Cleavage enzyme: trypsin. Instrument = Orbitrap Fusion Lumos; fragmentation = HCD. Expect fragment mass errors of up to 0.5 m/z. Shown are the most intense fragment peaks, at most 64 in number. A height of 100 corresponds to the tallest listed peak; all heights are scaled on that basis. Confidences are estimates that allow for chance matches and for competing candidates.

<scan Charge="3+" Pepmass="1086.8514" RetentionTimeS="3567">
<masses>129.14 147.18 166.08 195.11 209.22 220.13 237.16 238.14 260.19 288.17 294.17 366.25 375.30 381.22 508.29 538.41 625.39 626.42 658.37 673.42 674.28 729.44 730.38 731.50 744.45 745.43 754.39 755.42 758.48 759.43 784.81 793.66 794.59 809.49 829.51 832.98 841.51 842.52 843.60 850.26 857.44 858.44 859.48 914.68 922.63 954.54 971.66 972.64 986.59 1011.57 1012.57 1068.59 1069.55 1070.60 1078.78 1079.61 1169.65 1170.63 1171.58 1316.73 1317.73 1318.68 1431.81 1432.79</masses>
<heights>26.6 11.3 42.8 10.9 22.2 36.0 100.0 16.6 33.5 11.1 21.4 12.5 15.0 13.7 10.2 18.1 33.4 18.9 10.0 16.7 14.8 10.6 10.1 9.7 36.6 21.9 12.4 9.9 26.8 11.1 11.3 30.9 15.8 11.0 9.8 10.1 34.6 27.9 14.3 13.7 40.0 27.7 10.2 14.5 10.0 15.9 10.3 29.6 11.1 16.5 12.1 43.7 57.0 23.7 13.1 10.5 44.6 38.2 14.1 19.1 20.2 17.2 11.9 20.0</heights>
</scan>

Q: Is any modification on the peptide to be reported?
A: No, there is none to report.

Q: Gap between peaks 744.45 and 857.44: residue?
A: Observed difference: 112.99. Matching residue: leucine or isoleucine (L/I). Residue mass: 113.08.

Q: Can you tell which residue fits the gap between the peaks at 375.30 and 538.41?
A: It works out to 163.11, which fits tyrosine (Y) (residue mass 163.06).

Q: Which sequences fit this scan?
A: VHGSYEALKGGQTGEALEDFTGGLSESYDLK (confidence 99%)

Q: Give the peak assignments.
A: y1-H2O (129.14), y1 (147.18), a2 (209.22), b2 (237.16), y2 (260.19), b3 (294.17), y3 (375.30), b4 (381.22), y4 (538.41), y5 (625.39), b6 (673.42), b7 (744.45), b7 13C (745.43), y6 (754.39), b16^2 (793.66), a8 (829.51), y7 (841.51), b17^2 (850.26), b8 (857.44), b8 13C (858.44), b18^2 (914.68), y8 (954.54), y9 (1011.57), y9 13C (1012.57), y10 (1068.59), y11 (1169.65), y11 13C (1170.63), y12 (1316.73), b26^2 (1317.73), y13 (1431.81)

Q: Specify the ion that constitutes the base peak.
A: Peak at m/z 237.16, assigned b2: the first 2 residues (VH), charge 1+.

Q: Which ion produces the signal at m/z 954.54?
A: The signal at m/z 954.54 corresponds to y8, namely the last 8 residues (LSESYDLK), charge 1+.

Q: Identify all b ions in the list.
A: b2, b3, b4, b6, b7, b8, b16, b17, b18 and b26.